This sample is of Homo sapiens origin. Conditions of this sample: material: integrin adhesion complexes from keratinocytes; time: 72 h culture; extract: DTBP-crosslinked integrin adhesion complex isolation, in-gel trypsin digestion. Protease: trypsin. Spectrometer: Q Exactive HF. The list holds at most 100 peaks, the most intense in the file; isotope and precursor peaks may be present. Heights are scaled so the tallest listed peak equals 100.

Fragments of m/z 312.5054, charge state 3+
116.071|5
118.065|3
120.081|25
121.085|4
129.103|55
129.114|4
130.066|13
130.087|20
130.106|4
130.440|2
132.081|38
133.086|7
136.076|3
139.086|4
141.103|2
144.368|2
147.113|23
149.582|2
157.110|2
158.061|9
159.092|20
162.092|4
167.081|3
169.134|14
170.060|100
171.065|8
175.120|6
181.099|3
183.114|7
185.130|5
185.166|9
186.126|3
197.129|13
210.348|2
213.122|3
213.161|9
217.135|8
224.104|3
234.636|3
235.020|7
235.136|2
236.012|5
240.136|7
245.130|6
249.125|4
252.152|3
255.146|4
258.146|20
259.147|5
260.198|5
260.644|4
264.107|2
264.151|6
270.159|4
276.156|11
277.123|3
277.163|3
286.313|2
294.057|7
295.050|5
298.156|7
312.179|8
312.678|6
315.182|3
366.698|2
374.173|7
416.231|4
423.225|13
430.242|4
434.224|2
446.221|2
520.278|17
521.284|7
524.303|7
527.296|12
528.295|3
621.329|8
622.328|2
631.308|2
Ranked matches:
1. WKTPFEK - 0.99
Mods: none; Precursor mass error: +3.3 ppm; Intensity explained: 38%; Cleavages seen: 5 of 6; Protein match: Plasminogen activator inhibitor 2 (SERPINB2, P05120); Position in protein: 208-214; Species: Homo sapiens
Ions assigned:
m/z 120.081: immonium F
m/z 121.085: immonium F M+1
m/z 129.103: y1-H2O
m/z 130.087: y1-NH3
m/z 147.113: y1
m/z 149.582: b2-NH3^2+
m/z 159.092: immonium W
m/z 258.146: y2-H2O
m/z 259.147: y2-H2O M+1
m/z 260.644: y4^2+
m/z 276.156: y2
m/z 277.163: y2 M+1
m/z 298.156: b2-NH3
m/z 315.182: b2
m/z 366.698: y6-NH3^2+
m/z 374.173: int(PFE)
m/z 416.231: b3
m/z 423.225: y3
m/z 520.278: y4
m/z 521.284: y4 M+1
m/z 621.329: y5
m/z 622.328: y5 M+1